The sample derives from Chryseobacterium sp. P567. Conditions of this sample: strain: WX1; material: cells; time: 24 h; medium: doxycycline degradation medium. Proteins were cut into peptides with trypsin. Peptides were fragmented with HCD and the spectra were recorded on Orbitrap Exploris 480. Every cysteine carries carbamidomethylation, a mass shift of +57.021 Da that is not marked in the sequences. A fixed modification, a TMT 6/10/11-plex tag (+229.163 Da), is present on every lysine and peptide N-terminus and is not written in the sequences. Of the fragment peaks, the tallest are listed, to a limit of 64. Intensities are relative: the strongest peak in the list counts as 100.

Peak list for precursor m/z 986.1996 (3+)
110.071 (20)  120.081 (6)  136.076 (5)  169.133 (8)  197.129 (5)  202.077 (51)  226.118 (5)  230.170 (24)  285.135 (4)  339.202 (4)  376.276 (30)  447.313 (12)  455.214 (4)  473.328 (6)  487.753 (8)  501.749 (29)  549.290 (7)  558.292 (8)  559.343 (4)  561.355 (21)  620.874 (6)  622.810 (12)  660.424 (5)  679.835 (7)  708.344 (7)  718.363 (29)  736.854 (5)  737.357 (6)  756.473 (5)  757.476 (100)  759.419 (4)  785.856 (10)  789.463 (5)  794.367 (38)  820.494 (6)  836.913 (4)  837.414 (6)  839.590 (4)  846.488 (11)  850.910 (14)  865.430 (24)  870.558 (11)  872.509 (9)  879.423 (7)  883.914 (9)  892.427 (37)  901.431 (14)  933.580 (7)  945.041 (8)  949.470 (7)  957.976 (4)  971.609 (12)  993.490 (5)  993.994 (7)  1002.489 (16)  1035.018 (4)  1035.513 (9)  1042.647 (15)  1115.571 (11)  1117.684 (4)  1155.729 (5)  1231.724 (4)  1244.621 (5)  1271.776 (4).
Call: EMLDFHIENGGDLTIATIPVNAK
Reliability: 0.99
Formula: C126[13C]8H216N30[15N]2O40S; Monoisotopic mass: 2955.5781 Da; Error: -0.4 ppm; Cleavages seen: 19 of 22; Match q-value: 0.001; Residues whose order the peaks leave open: E1-D4
Explained peaks:
110.071 (20) [imm H]  120.081 (6) [imm F]  136.076 (5) [unassigned]  169.133 (8) [PV-CO internal]  197.129 (5) [PV internal]  202.077 (51) [unassigned]  226.118 (5) [unassigned]  230.170 (24) [intact tag]  285.135 (4) [FH internal]  339.202 (4) [unassigned]  376.276 (30) [y1]  447.313 (12) [y2]  455.214 (4) [unassigned]  473.328 (6) [unassigned]  487.753 (8) [unassigned]  501.749 (29) [b6²⁺]  549.290 (7) [b7-H2O²⁺]  558.292 (8) [b7²⁺]  559.343 (4) [unassigned]  561.355 (21) [y3]  620.874 (6) [unassigned]  622.810 (12) [b8²⁺]  660.424 (5) [y4]  679.835 (7) [b9²⁺]  708.344 (7) [b10²⁺]  718.363 (29) [b4]  736.854 (5) [b11²⁺]  737.357 (6) [b11²⁺ iso1]  756.473 (5) [unassigned]  757.476 (100) [y5]  759.419 (4) [unassigned]  785.856 (10) [b12-NH3²⁺]  789.463 (5) [unassigned]  794.367 (38) [b12²⁺]  820.494 (6) [unassigned]  836.913 (4) [unassigned]  837.414 (6) [unassigned]  839.590 (4) [unassigned]  846.488 (11) [unassigned]  850.910 (14) [b13²⁺]  865.430 (24) [b5]  870.558 (11) [y6]  872.509 (9) [unassigned]  879.423 (7) [unassigned]  883.914 (9) [unassigned]  892.427 (37) [b14-H2O²⁺]  901.431 (14) [b14²⁺]  933.580 (7) [unassigned]  945.041 (8) [unassigned]  949.470 (7) [b15-NH3²⁺]  957.976 (4) [b15²⁺]  971.609 (12) [y7]  993.490 (5) [b16²⁺]  993.994 (7) [b16²⁺ iso1]  1002.489 (16) [b6]  1035.018 (4) [b17-H2O²⁺]  1035.513 (9) [b17-NH3²⁺]  1042.647 (15) [y8]  1115.571 (11) [b7]  1117.684 (4) [unassigned]  1155.729 (5) [y9]  1231.724 (4) [unassigned]  1244.621 (5) [b8]  1271.776 (4) [unassigned].